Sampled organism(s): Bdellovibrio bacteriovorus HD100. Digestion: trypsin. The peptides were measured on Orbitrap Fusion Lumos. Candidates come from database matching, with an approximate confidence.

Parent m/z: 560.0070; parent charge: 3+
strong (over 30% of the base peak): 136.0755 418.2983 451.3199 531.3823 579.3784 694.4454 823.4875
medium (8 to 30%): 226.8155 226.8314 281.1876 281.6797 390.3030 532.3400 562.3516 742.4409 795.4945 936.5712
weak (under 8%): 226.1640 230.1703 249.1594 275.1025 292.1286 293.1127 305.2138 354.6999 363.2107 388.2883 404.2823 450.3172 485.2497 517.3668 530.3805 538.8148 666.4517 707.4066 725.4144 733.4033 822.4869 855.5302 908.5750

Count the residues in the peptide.
It has 8 residues.

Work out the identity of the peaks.
ion	m/z
y1	451.3199
y1 2+	226.1640
y2	579.3784
y3	742.4409
y4	855.5302
b1	418.2983
b2	531.3823
b3	694.4454
b4	823.4875
b5	936.5712
y2-NH3	562.3516
y2-NH3 2+	281.6797
y3-NH3	725.4144
y3-NH3 2+	363.2107
a1	390.3030
a3	666.4517
a4	795.4945
a5	908.5750
internal YE-H2O	275.1025
internal YQ	292.1286
internal YE	293.1127
imm(Y)	136.0755
intact tag	305.2138

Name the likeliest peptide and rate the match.
(+304.21)-LIYEIYQK(+304.21)
Est. probability: 99%

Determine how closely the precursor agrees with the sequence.
Referenced to the computed m/z of 560.0072, the error is -0.4 ppm.

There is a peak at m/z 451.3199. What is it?
The ion observed at m/z 451.3199 is y1. It represents the last residue (K), charge 1+.

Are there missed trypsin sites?
Count: 0.

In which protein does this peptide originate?
Uncharacterized protein (Bd0319, Q6MQY3), residues 138 to 145.